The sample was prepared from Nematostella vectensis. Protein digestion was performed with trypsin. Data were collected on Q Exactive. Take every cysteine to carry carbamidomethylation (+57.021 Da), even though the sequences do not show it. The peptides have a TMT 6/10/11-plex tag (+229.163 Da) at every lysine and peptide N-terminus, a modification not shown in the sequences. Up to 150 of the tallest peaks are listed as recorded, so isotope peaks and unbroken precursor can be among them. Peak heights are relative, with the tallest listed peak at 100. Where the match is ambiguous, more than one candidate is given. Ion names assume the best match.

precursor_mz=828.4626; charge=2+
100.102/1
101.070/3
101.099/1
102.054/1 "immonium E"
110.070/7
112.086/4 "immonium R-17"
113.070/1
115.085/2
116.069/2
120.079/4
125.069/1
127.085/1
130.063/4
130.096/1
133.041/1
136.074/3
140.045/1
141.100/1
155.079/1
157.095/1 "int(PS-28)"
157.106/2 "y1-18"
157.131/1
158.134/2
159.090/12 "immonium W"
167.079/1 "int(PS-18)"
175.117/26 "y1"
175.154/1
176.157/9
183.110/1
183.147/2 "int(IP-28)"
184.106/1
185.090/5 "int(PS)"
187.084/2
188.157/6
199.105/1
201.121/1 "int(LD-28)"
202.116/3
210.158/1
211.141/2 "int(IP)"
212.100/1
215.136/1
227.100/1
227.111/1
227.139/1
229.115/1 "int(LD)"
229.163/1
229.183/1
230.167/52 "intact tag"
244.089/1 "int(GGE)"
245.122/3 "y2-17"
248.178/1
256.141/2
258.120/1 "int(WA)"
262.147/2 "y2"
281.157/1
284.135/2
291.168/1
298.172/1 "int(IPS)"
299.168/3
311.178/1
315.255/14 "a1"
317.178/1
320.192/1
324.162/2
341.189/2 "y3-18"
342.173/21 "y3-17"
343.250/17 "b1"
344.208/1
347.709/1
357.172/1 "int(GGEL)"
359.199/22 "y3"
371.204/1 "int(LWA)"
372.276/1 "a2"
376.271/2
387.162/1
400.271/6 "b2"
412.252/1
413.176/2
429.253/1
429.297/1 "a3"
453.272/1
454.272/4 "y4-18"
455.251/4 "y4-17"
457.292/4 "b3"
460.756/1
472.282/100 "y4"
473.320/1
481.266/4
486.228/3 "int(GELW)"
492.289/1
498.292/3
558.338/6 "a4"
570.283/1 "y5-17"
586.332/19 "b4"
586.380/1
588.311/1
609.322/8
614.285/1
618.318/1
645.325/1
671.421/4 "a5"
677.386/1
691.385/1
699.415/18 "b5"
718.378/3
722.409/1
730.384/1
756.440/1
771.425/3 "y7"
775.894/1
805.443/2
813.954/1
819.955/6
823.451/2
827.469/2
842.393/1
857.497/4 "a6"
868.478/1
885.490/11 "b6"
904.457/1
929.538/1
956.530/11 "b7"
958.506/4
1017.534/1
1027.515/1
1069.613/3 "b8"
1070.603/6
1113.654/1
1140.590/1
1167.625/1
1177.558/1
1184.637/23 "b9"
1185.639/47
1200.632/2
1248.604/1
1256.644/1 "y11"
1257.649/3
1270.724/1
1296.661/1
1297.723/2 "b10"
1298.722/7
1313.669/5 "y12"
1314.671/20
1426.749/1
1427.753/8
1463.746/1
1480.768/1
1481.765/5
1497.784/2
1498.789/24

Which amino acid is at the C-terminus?
R (arginine).

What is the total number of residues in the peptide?
Residue count: 13.

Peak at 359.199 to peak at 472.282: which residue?
The step is 113.083; leucine or isoleucine (L/I) has residue mass 113.084 and matches it.

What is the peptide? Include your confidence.
LGGELWALDIPSR
Certainty: 99%

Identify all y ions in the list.
y1, y2, y3, y4, y7, y11 and y12.

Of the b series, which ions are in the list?
b1, b2, b3, b4, b5, b6, b7, b8, b9 and b10.

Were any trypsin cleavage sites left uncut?
There are none.

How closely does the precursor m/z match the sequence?
Error in ppm: -8.4 (calculated m/z 828.4695).